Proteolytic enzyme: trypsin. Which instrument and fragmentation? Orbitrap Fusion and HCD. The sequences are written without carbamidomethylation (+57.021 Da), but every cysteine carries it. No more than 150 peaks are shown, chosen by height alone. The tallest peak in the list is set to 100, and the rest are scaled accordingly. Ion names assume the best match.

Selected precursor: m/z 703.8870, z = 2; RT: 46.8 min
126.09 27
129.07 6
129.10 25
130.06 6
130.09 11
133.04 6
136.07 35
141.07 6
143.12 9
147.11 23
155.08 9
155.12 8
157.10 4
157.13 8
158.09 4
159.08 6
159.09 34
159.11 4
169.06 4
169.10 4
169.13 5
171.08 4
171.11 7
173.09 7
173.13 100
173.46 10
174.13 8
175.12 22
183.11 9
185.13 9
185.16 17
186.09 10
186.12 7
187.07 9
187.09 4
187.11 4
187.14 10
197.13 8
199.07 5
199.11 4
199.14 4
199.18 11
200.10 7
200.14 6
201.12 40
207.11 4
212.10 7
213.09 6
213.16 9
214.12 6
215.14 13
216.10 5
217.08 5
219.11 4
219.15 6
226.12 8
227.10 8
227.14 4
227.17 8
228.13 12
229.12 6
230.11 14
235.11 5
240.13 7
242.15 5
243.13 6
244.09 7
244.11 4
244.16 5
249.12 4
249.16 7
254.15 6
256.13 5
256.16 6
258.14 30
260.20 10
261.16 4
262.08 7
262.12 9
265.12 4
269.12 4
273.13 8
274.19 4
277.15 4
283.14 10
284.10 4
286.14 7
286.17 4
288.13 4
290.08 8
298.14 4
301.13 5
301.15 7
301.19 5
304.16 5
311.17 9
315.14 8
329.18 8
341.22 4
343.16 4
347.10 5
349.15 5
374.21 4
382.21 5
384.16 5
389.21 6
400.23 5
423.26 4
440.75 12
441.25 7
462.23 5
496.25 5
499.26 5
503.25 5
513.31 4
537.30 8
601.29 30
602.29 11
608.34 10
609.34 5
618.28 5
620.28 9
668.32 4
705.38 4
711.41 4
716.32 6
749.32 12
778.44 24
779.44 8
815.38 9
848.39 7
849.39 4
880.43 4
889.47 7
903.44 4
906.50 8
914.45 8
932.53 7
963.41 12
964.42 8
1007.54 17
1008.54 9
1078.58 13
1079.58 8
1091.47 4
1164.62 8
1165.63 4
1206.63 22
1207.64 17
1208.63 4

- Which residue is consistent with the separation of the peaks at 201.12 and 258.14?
  A difference of 57.02 is observed; it matches glycine (G), residue mass 57.02.

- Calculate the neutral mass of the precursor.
  Neutral mass = 2 × (m/z − 1.00728) = 1405.759 Da.

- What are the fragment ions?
  - 173.13: a2
- 201.12: b2
- 136.07: imm Y
- 258.14: b3
- 129.10: y1-H2O
- 778.44: y7
- 147.11: y1
- 1206.63: y12
- 1007.54: y9
- 1207.64: y12 13C
- 1078.58: y10
- 228.13: int(VGA)
- 130.09: y1-NH3
- 260.20: y2
- 608.34: y5
- 283.14: int(ATQ-H2O)
- 183.11: b2-H2O
- 1008.54: y9 13C
- 311.17: b4-H2O
- 329.18: b4
- 174.13: a2 13C
- 779.44: y7 13C
- 1079.58: y10 13C
- 537.30: y4
- 906.50: y8
- 889.47: y8-NH3
- 200.10: int(GAA)
- 240.13: b3-H2O
- 301.15: int(ATQ)
- 242.15: int(GLA)
- 382.21: b5-H2O
- 301.19: a4
- 609.34: y5 13C
- 462.23: int(LANY)
- 349.15: int(ANY)
- 423.26: y3
- 1208.63: y12 13C2

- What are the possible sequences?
  * TVGAATQGLANYLK (very high, 99%)

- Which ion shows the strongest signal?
  m/z 173.13 is labelled a2, which refers to the first 2 residues (TV), charge 1+, minus CO.

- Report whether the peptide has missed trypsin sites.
  None were missed.

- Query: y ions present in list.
  y1, y2, y3, y4, y5, y7, y8, y9, y10 and y12.